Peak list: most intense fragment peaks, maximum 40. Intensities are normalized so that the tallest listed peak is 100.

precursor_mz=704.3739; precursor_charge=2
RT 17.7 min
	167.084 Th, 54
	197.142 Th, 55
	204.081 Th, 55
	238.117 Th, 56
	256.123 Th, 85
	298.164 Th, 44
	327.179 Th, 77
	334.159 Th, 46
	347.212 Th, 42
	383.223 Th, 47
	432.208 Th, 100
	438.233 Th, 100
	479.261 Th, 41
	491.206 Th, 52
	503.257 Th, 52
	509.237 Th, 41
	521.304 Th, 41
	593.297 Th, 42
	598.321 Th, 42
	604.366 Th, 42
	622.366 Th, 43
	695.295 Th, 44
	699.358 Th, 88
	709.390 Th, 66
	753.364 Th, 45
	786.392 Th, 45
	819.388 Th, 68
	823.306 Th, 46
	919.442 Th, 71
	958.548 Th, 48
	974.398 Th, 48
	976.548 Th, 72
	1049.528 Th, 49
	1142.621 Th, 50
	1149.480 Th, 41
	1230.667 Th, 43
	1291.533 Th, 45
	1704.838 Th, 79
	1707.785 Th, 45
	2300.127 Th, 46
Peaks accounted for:
438.233  internal PTPAA
432.208  y5
699.358  y8
976.548  b11
709.390  b8
503.257  y6
1142.621  b13-H2O
958.548  b11-H2O
383.223  b4
786.392  y9
622.366  b7
604.366  b7-H2O
Interpretation: LAPTPAASPVAPSAAS
Assignment confidence: 90%
Modifications: none | Calculated mass: 1406.7405 Da | Mass error: -5.2 ppm | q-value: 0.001 | Protein's organism: Homo sapiens | Residues whose order the peaks leave open: L1-T4, P5-A7, P9-V10, P12-S16

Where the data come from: The sample was sourced from Homo sapiens. The sample: run type: fraction series; strain: IHW09043; material: HLA-homozygous B lymphoblastoid cells; medium: RPMI with 15% fetal bovine serum and sodium pyruvate; extract: HLA-DQ-bound peptides (SPVL3 antibody affinity eluate); fraction: RP-HPLC fraction 17. Enzyme: none (no digestion step). Spectra were acquired on TripleTOF 5600.